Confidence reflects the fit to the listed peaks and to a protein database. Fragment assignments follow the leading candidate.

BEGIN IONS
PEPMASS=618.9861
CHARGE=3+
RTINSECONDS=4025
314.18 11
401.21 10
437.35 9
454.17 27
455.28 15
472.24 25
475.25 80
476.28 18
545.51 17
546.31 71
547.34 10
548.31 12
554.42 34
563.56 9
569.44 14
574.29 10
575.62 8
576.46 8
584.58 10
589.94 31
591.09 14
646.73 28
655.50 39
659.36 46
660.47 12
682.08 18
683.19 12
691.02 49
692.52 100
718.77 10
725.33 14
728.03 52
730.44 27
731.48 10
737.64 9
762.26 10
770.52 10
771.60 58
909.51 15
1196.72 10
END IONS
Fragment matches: 692.52 (y12 2+), 475.25 (y3), 546.31 (y4), 771.60 (y14 2+), 728.03 (y13 2+), 691.02 (b15 2+), 659.36 (y5), 655.50 (b14 2+), 554.42 (b12-H2O 2+), 589.94 (b13-H2O 2+), 454.17 (b6-H2O or b10-H2O 2+), 730.44 (y6), 472.24 (b6), 682.08 (b15-H2O 2+), 476.28 (y3 isotope), 569.44 (b7), 660.47 (y5 isotope), 314.18 (b4), 547.34 (y4 isotope), 731.48 (y6 isotope), 1196.72 (b13), 401.21 (b5), 563.56 (b12 2+)
Peptide candidates:
* GANASAPDQLSLALAWNR, high, 90%
Calculated mass: 1853.9384 Da
Mass error: -1.0 ppm
Matched intensity: 78%
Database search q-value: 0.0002
Observed mass: 1853.936 Da

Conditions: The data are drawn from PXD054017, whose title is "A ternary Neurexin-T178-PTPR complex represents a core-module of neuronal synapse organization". The study's record names Mus musculus and Rattus norvegicus. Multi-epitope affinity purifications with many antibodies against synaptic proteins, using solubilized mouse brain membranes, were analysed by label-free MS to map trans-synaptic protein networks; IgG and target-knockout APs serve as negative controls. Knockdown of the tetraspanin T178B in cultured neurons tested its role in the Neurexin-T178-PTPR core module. Recorded for this sample: material: brain membrane fraction; treatment: affinity purification with anti-NRX1A; method: Orbitrap Elite, CID top10. The sample was digested using trypsin. Fragmentation: CID. Fragment masses are of low resolution, good to about 0.5 m/z.